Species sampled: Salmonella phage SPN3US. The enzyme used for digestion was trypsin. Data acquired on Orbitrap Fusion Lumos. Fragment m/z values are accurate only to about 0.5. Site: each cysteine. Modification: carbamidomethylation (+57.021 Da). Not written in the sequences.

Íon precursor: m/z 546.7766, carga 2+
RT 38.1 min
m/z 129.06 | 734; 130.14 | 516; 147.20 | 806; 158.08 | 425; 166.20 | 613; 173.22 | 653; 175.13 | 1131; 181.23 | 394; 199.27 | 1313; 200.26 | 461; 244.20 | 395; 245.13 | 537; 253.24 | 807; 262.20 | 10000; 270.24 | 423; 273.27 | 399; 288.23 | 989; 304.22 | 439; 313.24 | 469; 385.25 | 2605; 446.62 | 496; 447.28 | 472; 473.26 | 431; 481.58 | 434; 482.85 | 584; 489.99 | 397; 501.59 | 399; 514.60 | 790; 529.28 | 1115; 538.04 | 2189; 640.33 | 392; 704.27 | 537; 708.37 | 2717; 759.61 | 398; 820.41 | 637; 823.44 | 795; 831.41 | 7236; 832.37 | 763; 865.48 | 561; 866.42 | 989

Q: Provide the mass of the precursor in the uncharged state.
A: 1091.539 Da; that is (m/z − 1.00728) times 2.

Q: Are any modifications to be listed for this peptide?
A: No, none.

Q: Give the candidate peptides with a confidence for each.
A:
- LRDPAYDSR, almost certain

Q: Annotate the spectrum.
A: 175.13 [y1]; 262.20 [y2]; 708.37 [y6]; 823.44 [y7]; 270.24 [b2]; 385.25 [b3]; 831.41 [b7]; 158.08 [y1-NH3]; 244.20 [y2-H2O]; 245.13 [y2-NH3]; 253.24 [b2-NH3]; 538.04 [precursor-H2O++]; 832.37 [b7 13C]